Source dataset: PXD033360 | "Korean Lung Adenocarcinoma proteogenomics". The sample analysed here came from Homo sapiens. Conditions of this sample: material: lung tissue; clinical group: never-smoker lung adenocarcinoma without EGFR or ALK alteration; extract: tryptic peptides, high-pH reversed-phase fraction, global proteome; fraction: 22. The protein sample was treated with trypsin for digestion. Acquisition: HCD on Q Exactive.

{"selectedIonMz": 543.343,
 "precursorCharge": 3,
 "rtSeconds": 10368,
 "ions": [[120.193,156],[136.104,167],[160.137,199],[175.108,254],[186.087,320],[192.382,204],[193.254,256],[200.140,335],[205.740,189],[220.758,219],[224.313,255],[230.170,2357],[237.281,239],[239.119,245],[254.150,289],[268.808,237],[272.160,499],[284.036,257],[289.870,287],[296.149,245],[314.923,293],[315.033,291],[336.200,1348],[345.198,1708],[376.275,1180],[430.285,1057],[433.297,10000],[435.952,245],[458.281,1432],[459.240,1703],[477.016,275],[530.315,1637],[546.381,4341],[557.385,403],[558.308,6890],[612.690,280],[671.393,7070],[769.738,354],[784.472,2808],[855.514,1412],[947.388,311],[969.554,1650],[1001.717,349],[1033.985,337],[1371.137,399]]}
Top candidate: (+229.16)-DNVLLANLLGK(+229.16) (99%)
Bond coverage: 10 of 10
Protein's organism: Homo sapiens
Observed mass: 1627.007 Da
Peak annotations: y2 (433.297); b4 (671.393); b3 (558.308); y3 (546.381); b5 (784.472); whole tag (230.170); b1 (345.198); b2 (459.240); b7 (969.554); a3 (530.315); b6 (855.514); y1 (376.275); internal-AN (186.087)